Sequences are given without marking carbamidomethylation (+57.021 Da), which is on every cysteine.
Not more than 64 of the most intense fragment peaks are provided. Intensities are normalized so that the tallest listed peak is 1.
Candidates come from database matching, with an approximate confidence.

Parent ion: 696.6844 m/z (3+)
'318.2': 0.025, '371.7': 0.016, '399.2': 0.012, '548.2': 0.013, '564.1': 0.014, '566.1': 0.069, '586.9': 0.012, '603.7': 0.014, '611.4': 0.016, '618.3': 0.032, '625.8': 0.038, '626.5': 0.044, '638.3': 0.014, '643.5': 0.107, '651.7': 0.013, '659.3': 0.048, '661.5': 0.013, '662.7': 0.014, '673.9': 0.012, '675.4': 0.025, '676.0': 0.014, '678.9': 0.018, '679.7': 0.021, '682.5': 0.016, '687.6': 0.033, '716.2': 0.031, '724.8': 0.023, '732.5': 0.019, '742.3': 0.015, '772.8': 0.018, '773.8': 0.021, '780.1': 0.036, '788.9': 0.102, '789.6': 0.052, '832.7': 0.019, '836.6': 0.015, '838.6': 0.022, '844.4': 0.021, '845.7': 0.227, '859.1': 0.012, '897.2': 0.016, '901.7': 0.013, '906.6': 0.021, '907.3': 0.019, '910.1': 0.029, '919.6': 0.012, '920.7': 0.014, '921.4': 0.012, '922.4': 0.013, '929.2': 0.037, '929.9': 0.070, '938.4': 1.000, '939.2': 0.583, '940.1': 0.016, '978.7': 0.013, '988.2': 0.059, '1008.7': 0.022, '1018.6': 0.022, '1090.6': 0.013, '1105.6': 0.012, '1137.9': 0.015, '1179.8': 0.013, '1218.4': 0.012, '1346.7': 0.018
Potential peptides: {"IVGELEQM(+15.99)VSEDVPLDHR(+6.02)": 0.99}
Chemical formula: C82[13C]6H144N24O32S
Mass error: +0.6 ppm
Explained intensity: 47%
Backbone bonds with an ion: 7 of 17
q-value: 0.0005
Source protein: Vigilin (Hdlbp, Q8VDJ3)
Location: 1120-1137
Neutral mass: 2087.031 Da
Peak identities:
| m/z | ion |
|---|---|
| 318.2 | y2 |
| 643.5 | y5 |
| 788.9 | y13++ |
| 845.7 | y14++ |
| 910.1 | y15++ |
| 938.4 | y16++ |
| 988.2 | y17++ |
| 780.1 | y13-H2O++ |

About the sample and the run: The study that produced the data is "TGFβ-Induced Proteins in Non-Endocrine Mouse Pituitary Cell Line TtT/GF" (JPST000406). The sample was taken from Mus musculus. Sample details: strain: TtT/GF; material: cultured cells; silac mix: vehicle (light) and TGFβ (heavy); fraction: fraction 2. The proteins were cleaved with trypsin. Instrument | LTQ Orbitrap. Fragment m/z values are accurate only to about 0.5.